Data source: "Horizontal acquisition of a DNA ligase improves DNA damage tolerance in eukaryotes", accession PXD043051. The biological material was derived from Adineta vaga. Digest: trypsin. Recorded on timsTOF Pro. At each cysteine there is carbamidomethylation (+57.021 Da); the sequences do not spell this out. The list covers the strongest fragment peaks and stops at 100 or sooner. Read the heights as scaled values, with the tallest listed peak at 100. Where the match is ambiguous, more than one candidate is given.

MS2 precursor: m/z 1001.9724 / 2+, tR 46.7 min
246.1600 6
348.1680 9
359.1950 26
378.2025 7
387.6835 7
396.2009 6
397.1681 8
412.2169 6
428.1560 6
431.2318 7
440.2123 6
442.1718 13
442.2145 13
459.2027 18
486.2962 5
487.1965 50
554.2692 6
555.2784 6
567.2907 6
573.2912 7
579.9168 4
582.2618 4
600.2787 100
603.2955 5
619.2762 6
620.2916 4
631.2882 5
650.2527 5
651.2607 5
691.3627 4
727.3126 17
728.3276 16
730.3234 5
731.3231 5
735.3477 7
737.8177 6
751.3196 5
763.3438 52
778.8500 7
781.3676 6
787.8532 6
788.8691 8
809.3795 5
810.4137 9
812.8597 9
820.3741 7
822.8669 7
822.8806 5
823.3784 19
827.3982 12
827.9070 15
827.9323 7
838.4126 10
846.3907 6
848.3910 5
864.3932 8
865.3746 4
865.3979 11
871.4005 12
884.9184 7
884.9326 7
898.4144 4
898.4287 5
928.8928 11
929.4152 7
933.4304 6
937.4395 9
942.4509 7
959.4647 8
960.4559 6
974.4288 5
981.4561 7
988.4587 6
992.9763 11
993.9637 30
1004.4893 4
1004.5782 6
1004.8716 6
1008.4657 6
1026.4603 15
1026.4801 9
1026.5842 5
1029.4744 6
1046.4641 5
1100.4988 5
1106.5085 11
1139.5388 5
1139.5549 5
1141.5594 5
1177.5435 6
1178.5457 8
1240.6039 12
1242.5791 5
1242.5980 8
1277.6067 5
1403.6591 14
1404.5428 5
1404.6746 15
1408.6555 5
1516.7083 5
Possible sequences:
1. SFDHIYTIEAVCHAPDK | 99%
Molecular formula: C89H131N23O28S
Precursor error: +2.4 ppm
Share of listed intensity explained: 50%
Peak assignments: 359.1950 -> y3; 567.2907 -> y5; 727.3126 -> y6; 1026.4603 -> y9; 1139.5549 -> y10; 1240.6039 -> y11; 1403.6591 -> y12; 827.3982 -> y14^2+; 884.9184 -> y15^2+; 487.1965 -> b4; 600.2787 -> b5; 763.3438 -> b6; 864.3932 -> b7; 1106.5085 -> b9; 1177.5435 -> b10; 822.8806 -> b14^2+; 871.4005 -> b15^2+; 412.2169 -> y4-18; 440.2123 -> y8-18^2+; 1008.4657 -> y9-18; 582.2618 -> b5-18; 846.3907 -> b7-18; 959.4647 -> b8-18; 459.2027 -> a4; 735.3477 -> a6; 992.9763 -> precursor-18^2+; 378.2025 -> int IYT; 397.1681 -> int VCH; 827.9070 -> y14^2+ M+1; 1178.5457 -> b10 M+1; 1404.6746 -> y12 M+1